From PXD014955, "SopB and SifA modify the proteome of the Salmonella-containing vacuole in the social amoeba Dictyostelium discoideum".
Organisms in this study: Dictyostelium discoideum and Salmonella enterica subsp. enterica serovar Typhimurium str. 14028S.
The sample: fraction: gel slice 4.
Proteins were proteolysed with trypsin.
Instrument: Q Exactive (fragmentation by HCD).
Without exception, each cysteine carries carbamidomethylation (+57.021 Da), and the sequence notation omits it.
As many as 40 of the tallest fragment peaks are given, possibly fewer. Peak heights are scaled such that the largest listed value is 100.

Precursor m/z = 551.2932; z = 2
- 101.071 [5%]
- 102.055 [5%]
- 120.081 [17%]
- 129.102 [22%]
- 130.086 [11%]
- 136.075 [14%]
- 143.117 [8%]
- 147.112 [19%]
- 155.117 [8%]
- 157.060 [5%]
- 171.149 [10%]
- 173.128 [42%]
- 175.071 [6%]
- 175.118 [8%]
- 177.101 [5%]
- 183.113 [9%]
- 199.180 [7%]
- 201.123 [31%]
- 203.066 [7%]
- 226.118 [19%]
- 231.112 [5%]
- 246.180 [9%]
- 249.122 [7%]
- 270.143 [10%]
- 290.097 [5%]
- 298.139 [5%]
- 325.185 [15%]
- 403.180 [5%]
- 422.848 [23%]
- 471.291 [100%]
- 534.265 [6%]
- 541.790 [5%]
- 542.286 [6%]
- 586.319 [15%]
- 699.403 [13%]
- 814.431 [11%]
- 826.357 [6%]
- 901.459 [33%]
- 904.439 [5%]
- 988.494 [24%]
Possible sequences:
- LSSDLDPQVK, probability 99%
Calculated mass: 1100.5714 Da
Mass error: +0.4 ppm
Share of listed intensity explained: 75%
Protein match: Vacuolar protein 14 C-terminal Fig4-binding domain-containing protein (DDB_G0289233, Q54HT3)
Species: Dictyostelium discoideum
Residues the ladder does not order: P7-Q8
Ion assignments:
m/z 101.07: imm Q
m/z 129.10: y1-H2O
m/z 130.09: y1-NH3
m/z 147.11: y1
m/z 157.06: int SS-H2O
m/z 173.13: a2
m/z 175.07: int SS
m/z 183.11: b2-H2O
m/z 201.12: b2
m/z 203.07: int SD
m/z 226.12: int PQ
m/z 246.18: y2
m/z 270.14: b3-H2O
m/z 290.10: int SSD
m/z 325.19: int PQV
m/z 403.18: b4
m/z 471.29: y4
m/z 542.29: precursor-H2O 2+
m/z 586.32: y5
m/z 699.40: y6
m/z 814.43: y7
m/z 901.46: y8
m/z 988.49: y9